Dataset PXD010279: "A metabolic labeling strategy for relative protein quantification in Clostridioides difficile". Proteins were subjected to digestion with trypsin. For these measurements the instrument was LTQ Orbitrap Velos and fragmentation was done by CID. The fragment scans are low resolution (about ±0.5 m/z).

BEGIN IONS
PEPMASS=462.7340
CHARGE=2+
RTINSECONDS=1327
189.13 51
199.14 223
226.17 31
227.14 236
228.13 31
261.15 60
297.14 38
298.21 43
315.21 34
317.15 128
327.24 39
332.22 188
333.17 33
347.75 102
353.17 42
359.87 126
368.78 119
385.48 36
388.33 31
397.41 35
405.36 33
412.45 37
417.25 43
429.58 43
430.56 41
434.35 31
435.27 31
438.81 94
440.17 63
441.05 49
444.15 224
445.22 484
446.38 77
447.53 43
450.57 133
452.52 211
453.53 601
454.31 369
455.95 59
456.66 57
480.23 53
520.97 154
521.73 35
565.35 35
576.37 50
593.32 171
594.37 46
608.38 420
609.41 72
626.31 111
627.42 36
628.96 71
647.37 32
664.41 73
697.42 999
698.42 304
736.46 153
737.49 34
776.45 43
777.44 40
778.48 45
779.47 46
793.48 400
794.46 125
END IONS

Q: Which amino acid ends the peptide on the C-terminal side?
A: Lysine, symbol K.

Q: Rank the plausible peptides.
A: MGQYIANK
P(correct): 99%

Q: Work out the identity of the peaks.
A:
- b(2), 189.13
- y(2), 261.15
- y(3)-17, 315.21
- b(3), 317.15
- y(3), 332.22
- y(6)(2+), 368.78
- y(4), 445.22
- y(4) isotope, 446.38
- prec-18(2+), 453.53
- b(4), 480.23
- a(5), 565.35
- b(5)-17, 576.37
- b(5), 593.32
- b(5) isotope, 594.37
- y(5), 608.38
- y(5) isotope, 609.41
- b(6)-17, 647.37
- b(6), 664.41
- y(6), 736.46
- y(6) isotope, 737.49
- y(7)-17, 776.45
- b(7), 778.48
- y(7), 793.48
- y(7) isotope, 794.46

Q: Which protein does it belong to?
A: Transcriptional regulator, LacI family (scrR, Q187B3), residues 166 to 173.